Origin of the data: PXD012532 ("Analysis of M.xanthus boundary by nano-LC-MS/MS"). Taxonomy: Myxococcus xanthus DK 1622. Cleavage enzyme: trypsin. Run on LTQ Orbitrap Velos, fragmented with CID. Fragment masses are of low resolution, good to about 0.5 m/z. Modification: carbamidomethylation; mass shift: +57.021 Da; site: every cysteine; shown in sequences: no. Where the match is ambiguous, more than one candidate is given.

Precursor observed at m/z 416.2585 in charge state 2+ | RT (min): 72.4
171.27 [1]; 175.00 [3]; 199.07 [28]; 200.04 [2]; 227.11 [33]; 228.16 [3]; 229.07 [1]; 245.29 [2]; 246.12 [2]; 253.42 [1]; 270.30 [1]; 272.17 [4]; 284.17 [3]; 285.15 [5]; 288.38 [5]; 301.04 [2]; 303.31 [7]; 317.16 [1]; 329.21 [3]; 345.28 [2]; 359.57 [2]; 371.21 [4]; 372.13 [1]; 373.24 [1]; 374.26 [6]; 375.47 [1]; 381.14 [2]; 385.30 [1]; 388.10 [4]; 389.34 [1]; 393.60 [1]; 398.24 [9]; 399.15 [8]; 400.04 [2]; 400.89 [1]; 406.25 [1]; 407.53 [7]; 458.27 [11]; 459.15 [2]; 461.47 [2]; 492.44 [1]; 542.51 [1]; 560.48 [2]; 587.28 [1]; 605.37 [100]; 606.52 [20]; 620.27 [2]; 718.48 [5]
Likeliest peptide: LLSFVPR [moderate, 80%] or LLFSVPR [very weak, 10%]
Neutral mass: 830.502 Da
Annotation, taking the likeliest candidate:
175.00	y1
199.07	a2
227.11	b2
272.17	y2
303.31	y5++
371.21	y3
372.13	y3 isotope
605.37	y5
606.52	y5 isotope
718.48	y6